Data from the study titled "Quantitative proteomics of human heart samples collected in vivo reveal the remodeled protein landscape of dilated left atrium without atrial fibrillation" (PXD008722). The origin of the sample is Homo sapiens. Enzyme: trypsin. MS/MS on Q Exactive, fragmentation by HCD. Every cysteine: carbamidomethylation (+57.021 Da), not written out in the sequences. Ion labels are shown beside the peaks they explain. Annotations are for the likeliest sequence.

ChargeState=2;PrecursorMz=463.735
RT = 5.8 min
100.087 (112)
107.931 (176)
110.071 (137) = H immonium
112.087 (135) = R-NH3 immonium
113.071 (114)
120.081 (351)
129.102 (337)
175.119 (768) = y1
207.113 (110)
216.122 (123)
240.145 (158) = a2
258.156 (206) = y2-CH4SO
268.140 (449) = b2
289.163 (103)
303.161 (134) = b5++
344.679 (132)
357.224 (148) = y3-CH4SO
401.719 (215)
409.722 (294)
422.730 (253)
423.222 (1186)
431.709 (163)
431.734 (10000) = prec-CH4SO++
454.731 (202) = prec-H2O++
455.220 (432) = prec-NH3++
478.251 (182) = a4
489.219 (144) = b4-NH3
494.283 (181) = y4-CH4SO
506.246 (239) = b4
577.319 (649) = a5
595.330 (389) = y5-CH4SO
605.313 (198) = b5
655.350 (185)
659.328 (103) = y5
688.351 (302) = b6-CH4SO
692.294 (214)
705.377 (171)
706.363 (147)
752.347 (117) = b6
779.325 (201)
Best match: [-17.0265]-QRTHVM[+15.9949]R
Assignment confidence: 99%
Mods: cyclisation to pyroglutamate on the N-terminus and oxidation on M6
Matched intensity: 77%
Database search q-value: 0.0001
From protein: NADH dehydrogenase [ubiquinone] 1 alpha subcomplex subunit 6 (NDUFA6, P56556)
Residues: 99-105
Organism: Homo sapiens
Stretches of unproven order: Q1-R2, T3-H4